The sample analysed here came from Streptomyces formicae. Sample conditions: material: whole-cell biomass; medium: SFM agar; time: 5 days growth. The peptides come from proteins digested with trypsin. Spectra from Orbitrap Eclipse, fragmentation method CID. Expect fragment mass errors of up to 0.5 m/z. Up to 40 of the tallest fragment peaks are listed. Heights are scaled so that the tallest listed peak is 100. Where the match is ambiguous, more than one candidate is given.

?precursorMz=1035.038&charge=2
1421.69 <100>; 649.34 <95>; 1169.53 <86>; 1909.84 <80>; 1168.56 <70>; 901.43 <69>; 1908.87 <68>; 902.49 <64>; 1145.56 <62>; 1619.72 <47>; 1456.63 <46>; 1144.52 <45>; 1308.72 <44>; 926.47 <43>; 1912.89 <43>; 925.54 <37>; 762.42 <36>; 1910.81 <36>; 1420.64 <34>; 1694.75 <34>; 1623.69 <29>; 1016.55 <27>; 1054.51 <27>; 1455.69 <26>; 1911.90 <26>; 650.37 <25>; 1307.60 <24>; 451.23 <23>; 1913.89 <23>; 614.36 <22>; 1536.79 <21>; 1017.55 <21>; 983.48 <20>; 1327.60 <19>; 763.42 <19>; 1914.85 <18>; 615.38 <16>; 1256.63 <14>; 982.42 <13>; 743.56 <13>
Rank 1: [TMTpro]-AASDLYGADSAEYK[TMTpro] (0.99)
Mods: a TMTpro tag on the N-terminus and a TMTpro tag on K14
Chemical formula: C79[13C]14H143N17[15N]4O31
Explained intensity: 41%
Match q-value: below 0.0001
Protein: Neutral metalloproteinase (KY5_5585c, A0A291QGM5)
Protein positions: 517-530
Protein's organism: Streptomyces formicae
Neutral mass: 2068.061 Da
Peak assignments: y1+ 451.23, y2+ 614.36, b4+ 649.34, b4+ M+1 650.37, y3+ 743.56, b5+ 762.42, b5+ M+1 763.42, y5+ 901.43, b6+ 925.54, b7+ 982.42, y6+ 1016.55, y6+ M+1 1017.55, y8+ 1144.52, b9+ 1168.56, y9+ 1307.60, b11-H2O+ 1308.72, y10+ 1420.64, b12+ 1455.69